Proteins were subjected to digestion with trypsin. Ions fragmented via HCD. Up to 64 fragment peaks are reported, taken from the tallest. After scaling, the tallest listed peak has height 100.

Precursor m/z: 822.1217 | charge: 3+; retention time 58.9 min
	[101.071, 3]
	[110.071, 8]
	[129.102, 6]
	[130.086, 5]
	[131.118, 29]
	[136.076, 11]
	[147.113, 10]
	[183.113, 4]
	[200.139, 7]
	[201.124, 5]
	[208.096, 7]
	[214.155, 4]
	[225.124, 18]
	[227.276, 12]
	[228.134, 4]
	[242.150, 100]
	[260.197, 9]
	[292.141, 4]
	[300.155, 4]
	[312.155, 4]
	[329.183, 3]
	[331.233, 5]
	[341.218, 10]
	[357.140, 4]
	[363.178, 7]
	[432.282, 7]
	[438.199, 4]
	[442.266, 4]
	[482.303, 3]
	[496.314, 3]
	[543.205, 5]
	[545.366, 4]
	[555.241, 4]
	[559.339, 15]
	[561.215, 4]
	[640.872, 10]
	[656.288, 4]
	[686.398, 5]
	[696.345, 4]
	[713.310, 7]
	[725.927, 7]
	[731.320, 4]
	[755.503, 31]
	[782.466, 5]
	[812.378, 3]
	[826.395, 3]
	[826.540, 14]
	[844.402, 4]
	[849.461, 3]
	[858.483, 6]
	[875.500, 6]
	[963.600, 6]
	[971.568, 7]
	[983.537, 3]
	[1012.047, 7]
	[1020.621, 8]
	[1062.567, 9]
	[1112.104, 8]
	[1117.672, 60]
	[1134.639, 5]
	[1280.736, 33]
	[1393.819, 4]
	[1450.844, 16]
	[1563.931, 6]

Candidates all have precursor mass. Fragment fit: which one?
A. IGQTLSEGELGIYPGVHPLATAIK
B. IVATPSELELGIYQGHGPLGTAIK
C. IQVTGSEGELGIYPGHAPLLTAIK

C, sequence IQVTGSEGELGIYPGHAPLLTAIK.

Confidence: 0.99
Interpreted peaks: b2 = 242.15, y11 = 1117.67, y12 = 1280.74, y7 = 755.50, b2-NH3 = 225.12, y14 = 1450.84, y11(2+) = 559.34, y8 = 826.54, imm(Y) = 136.08, b3 = 341.22, y12(2+) = 640.87, y1 = 147.11, y21(2+) = 1062.57, y2 = 260.20, y10 = 1020.62, y22(2+) = 1112.10, imm(H) = 110.07, y4 = 432.28, y14(2+) = 725.93, internal PGHA = 363.18, internal QV-CO = 200.14, y20(2+) = 1012.05, y1-H2O = 129.10, y9 = 963.60, y17(2+) = 875.50, y15 = 1563.93, y3 = 331.23, y15(2+) = 782.47, internal VT = 201.12, y1-NH3 = 130.09, y5 = 545.37, b4 = 442.27, y13 = 1393.82, internal VT-H2O = 183.11, internal GEL = 300.16, a2 = 214.16, internal QV = 228.13, internal PGH = 292.14, internal QVT = 329.18, y19(2+) = 983.54, imm(Q) = 101.07, y9(2+) = 482.30, internal PLLTA = 496.31